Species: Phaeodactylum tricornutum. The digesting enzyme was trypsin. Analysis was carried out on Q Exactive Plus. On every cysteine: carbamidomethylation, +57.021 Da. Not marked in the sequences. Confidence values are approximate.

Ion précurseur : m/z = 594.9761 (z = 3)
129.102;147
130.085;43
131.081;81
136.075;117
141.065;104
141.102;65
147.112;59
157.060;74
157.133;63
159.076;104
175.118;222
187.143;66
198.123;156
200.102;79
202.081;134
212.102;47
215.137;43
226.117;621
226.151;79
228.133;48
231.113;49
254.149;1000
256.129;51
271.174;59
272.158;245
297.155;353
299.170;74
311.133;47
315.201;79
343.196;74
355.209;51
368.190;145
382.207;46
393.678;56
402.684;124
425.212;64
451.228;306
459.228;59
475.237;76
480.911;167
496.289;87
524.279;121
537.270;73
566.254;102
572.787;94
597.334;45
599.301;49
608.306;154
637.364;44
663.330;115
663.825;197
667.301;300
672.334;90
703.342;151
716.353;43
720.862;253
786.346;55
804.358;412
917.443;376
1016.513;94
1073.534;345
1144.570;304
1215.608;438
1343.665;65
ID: GTLAPQAAGVIHTDFER, very strong
Modifications: none
Elemental formula: C78H123N23O25
Error: +0.2 ppm
Bonds covered: 14 of 16
Protein: Obg-like ATPase homolog (PHATRDRAFT_23371, B7GBB5)
Species: Phaeodactylum tricornutum
Precursor neutral mass: 1781.906 Da
Annotation:
  131.081 a2
  141.065 b2-H2O
  159.076 b2
  175.118 y1
  187.143 int. TL-CO
  200.102 int. QA
  215.137 int. TL
  226.117 y3 2+
  228.133 int. AGV
  254.149 b3-H2O
  272.158 b3
  297.155 int. APQ
  299.170 int. AAGV
  315.201 a4
  343.196 b4
  368.190 int. APQA
  393.678 y6-H2O 2+
  402.684 y6 2+
  425.212 int. PQAAG
  451.228 y3
  459.228 y7 2+
  524.279 int. PQAAGV
  537.270 y9 2+
  566.254 y4
  572.787 y10 2+
  599.301 y11-H2O 2+
  608.306 y11 2+
  663.330 y12-H2O 2+
  663.825 y12-NH3 2+
  667.301 y5
  672.334 y12 2+
  720.862 y13 2+
  786.346 y6-H2O
  804.358 y6
  917.443 y7
  1016.513 y8
  1073.534 y9
  1144.570 y10
  1215.608 y11
  1343.665 y12